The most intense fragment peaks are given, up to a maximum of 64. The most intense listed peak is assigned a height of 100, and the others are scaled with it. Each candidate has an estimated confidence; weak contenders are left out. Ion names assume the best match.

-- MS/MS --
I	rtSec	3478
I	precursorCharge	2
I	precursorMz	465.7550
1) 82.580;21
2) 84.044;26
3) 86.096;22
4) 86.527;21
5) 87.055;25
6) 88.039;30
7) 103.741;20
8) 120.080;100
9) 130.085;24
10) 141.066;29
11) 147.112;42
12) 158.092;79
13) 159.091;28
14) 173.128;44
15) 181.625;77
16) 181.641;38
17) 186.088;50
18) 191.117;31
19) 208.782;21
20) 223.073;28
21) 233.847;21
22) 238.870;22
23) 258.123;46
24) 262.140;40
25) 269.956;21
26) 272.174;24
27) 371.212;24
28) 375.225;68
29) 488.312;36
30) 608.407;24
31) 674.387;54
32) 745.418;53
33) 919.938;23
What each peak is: y_1 (147.11), y_2 (262.14), y_3 (375.23), y_4 (488.31), y_5 (674.39), y_6 (745.42), b_2 (186.09), y_1-NH3 (130.09), a_1 (87.06), a_2 (158.09), internal AW (258.12), Imm-L/I (86.10), Imm-D (88.04), Imm-W (159.09)
Proposed sequence: NAAWILDK 99%
Theoretical neutral mass: 929.4971 Da | Precursor error: -1.7 ppm | Matched intensity: 49% | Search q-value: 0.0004 | Peptide ends: one end was not made by the enzyme | Order taken from the database: N1-A2

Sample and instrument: Sample organism: Arabidopsis thaliana. Sample details: genotype: DCS2 overexpression (YFP tag); treatment: immunoprecipitation bait DCS2 (YFP tag). Peptides were generated by digestion with trypsin. Run on Orbitrap Fusion, fragmented with HCD.